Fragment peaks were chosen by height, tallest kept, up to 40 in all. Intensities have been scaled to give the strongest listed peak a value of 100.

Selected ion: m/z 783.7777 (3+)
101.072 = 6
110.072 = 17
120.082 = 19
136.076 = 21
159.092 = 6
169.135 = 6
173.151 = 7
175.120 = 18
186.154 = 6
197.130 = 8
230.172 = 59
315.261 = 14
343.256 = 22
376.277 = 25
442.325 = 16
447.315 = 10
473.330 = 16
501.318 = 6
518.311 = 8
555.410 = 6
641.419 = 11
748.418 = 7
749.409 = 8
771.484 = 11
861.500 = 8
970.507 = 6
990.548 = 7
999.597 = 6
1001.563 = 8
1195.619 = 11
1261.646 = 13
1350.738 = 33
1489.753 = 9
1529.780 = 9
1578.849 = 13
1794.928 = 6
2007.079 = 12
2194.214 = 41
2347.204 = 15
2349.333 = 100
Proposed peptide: [+229.1629]-LVITDLDGNAHEFLIAK[+229.1629] plus a sodium ion in place of a proton (+21.982 Da), site not determined (prob. 90%)
Organism: Cupriavidus necator | Precursor neutral mass: 2348.311 Da
Assignments:
101.072 = 6 "none"
110.072 = 17 "imm H"
120.082 = 19 "imm F"
136.076 = 21 "none"
159.092 = 6 "none"
169.135 = 6 "none"
173.151 = 7 "none"
175.120 = 18 "none"
186.154 = 6 "none"
197.130 = 8 "none"
230.172 = 59 "intact tag"
315.261 = 14 "a1"
343.256 = 22 "b1"
376.277 = 25 "y1"
442.325 = 16 "b2"
447.315 = 10 "y2"
473.330 = 16 "none"
501.318 = 6 "none"
518.311 = 8 "none"
555.410 = 6 "b3"
641.419 = 11 "none"
748.418 = 7 "none"
749.409 = 8 "none"
771.484 = 11 "b5"
861.500 = 8 "none"
970.507 = 6 "none"
990.548 = 7 "none"
999.597 = 6 "b7"
1001.563 = 8 "none"
1195.619 = 11 "none"
1261.646 = 13 "none"
1350.738 = 33 "y10"
1489.753 = 9 "none"
1529.780 = 9 "b12"
1578.849 = 13 "y12"
1794.928 = 6 "y14"
2007.079 = 12 "y16"
2194.214 = 41 "none"
2347.204 = 15 "none"
2349.333 = 100 "parent"

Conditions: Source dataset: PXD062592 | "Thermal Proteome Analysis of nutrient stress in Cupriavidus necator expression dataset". The biological material was derived from Cupriavidus necator H16. Conditions of this sample: strain: H16; material: cells. Peptides were generated by digestion with trypsin. Instrument for these spectra: Q Exactive. These are deconvoluted peaks, so an ion of higher charge, the precursor included, can appear at its 1+ m/z.